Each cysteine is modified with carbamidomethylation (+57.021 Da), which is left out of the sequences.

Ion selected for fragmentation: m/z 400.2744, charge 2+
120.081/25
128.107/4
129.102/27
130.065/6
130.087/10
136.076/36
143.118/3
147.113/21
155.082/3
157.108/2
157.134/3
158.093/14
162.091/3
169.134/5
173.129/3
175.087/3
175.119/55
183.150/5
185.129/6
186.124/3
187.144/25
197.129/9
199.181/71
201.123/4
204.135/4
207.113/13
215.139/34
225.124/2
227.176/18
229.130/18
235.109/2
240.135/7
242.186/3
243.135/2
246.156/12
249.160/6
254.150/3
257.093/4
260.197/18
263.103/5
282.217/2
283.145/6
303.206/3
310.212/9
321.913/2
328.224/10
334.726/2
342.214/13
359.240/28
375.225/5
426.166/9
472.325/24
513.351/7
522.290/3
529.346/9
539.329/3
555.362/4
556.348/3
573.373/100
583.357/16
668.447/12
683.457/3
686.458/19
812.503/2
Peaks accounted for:
175.12 → y(1) +R
246.16 → y(2) +A
359.24 → y(3) +I
472.33 → y(4) +L
573.37 → y(5) +T
686.46 → y(6) +L
227.18 → b(2) +LL
328.22 → b(3) +T
157.11 → y(1)-H2O
158.09 → y(1)-NH3
229.13 → y(2)-NH3
342.21 → y(3)-NH3
555.36 → y(5)-H2O
556.35 → y(5)-NH3
668.45 → y(6)-H2O
334.73 → y(6)-H2O^2
310.21 → b(3)-H2O
199.18 → a(2)
157.13 → internal IA-CO
185.13 → internal IA
187.14 → internal LT-CO
197.13 → internal LT-H2O
215.14 → internal LT
Plausible peptides:
- LLTLIAR (0.98)
Mods: none
Precursor mass error: +1.9 ppm
Explained intensity: 62%
Cleavages seen: 6 of 6
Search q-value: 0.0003
Protein's organism: Treponema denticola
Residues whose order the peaks leave open: none

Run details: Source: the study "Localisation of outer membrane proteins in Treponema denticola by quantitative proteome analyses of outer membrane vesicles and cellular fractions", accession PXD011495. Organism(s): Treponema denticola ATCC 35405. Recorded for this sample: strain: ATCC 35405. Proteins were cut into peptides with trypsin. Fragmentation: HCD; instrument: Q Exactive.